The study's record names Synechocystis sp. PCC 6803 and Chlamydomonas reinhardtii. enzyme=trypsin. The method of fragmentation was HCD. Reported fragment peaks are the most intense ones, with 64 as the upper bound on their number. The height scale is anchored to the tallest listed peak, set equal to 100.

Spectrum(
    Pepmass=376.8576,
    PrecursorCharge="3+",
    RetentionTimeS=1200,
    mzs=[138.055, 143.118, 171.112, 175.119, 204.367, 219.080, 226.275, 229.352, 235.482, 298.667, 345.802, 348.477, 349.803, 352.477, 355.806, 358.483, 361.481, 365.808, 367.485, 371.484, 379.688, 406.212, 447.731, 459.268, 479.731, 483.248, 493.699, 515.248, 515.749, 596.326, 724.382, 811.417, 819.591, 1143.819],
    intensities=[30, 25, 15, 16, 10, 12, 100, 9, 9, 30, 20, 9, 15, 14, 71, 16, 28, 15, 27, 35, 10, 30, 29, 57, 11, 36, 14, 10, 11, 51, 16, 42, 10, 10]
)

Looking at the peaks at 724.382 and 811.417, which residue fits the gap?
Observed difference: 87.035. Matching residue: serine (S). Residue mass: 87.032.

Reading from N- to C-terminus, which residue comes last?
Arginine (R).

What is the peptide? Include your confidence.
VAM(ox)SQHGLNR
Chance of being right: 99%

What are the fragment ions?
ion	m/z
y1	175.119
y4	459.268
y5	596.326
y5 2+	298.667
y6	724.382
y7	811.417
y7 2+	406.212
y8 2+	479.731
y9 2+	515.248
b2	171.112
y8-CH4SO 2+	447.731
y9-CH4SO 2+	483.248
a2	143.118
y9 2+ 13C	515.749